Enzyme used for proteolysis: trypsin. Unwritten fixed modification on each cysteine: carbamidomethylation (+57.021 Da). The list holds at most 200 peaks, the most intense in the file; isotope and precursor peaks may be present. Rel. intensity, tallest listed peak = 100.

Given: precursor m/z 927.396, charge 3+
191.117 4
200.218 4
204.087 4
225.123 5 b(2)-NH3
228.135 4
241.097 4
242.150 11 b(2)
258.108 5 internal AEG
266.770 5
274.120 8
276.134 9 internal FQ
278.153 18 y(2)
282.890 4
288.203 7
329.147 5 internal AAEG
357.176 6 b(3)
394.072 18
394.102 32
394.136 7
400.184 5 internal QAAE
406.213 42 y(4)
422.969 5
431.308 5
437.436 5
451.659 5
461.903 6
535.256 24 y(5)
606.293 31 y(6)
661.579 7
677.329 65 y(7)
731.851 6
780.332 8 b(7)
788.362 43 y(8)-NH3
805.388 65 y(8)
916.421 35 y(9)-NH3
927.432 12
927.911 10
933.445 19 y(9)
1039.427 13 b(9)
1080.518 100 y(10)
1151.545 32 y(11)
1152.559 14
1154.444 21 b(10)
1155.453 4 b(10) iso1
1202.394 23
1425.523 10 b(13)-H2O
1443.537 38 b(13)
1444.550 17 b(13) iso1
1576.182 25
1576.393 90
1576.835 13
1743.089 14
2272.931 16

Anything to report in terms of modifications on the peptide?
None to report.

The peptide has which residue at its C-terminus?
The residue is lysine (K).

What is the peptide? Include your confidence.
LQDGDNHCVDSSDWAFQQAAEGAMK - 0.99

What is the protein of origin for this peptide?
Elongation factor G, mitochondrial (A0A5K4F0D0), residues 597 to 621.

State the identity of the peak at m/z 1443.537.
The ion b(13) gives the peak at m/z 1443.537; it corresponds to the first 13 residues (LQDGDNHCVDSSD), charge 1+.